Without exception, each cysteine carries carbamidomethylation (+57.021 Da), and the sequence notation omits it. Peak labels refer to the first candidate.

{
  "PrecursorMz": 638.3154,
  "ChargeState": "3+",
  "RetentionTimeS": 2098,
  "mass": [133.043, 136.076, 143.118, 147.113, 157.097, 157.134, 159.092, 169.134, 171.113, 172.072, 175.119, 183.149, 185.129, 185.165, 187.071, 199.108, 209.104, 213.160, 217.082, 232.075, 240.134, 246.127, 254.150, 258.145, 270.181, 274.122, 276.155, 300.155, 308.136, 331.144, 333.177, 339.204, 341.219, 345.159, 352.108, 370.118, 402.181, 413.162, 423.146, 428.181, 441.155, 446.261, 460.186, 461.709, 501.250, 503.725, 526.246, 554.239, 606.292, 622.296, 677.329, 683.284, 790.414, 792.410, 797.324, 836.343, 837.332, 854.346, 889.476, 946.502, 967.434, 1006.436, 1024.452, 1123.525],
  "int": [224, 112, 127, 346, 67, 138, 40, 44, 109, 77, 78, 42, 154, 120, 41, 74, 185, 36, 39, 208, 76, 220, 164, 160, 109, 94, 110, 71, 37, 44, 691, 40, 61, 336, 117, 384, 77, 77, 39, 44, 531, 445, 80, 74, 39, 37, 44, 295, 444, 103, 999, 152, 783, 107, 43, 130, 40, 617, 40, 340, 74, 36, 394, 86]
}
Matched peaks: none
Likeliest peptide: no reliable match
Precursor neutral mass: 1911.924 Da

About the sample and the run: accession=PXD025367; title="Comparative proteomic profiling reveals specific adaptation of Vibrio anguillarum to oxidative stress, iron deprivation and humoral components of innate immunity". Sample conditions: organism: Vibrio anguillarum. Proteolysis: trypsin. The instrument in this experiment was Q Exactive; ions were fragmented by HCD.